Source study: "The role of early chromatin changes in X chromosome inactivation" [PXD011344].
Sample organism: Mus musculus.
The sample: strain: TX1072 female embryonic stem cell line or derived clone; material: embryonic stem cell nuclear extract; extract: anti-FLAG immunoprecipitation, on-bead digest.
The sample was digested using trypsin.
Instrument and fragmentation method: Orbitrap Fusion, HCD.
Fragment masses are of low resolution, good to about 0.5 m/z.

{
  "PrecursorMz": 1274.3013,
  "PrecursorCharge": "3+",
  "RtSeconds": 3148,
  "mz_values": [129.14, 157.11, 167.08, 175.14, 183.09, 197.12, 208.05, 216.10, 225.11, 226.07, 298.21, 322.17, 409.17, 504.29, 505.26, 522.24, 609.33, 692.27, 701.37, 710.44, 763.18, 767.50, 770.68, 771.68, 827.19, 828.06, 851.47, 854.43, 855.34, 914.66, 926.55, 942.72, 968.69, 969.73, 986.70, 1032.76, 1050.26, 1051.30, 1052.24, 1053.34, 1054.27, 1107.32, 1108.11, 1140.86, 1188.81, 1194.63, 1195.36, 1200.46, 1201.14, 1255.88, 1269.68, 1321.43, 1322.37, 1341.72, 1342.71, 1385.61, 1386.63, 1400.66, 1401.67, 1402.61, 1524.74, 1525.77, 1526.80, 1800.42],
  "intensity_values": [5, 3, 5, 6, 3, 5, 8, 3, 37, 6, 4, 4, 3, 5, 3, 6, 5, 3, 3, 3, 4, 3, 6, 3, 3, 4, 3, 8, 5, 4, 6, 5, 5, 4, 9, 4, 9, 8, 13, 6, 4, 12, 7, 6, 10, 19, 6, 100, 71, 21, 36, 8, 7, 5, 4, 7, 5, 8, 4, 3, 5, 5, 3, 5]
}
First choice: SHPSLSTTNQQMSPIIQSGSSKPSPIYISSYSSPAR, strong, 90%
PTMs: none | Formula: C164H262N46O57S | Calculated monoisotopic mass: 3819.8738 Da | Precursor error: +2.2 ppm | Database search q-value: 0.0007 | Neutral mass: 3819.882 Da | Stretches of unproven order: S1-H2, T8-I16, Q17-S18, G19-S21, P23-I28, S30-A35
Ion assignments: {"175.14": "y1", "767.50": "y7", "854.43": "y8", "1524.74": "y14", "827.19": "y15++", "942.72": "y18++", "1050.26": "y20++", "225.11": "b2", "322.17": "b3", "409.17": "b4", "522.24": "b5", "609.33": "b6", "710.44": "b7", "157.11": "y1-H2O", "504.29": "b5-H2O", "692.27": "b7-H2O", "1188.81": "b23-H2O++", "197.12": "a2", "855.34": "y8 13C", "1525.77": "y14 13C"}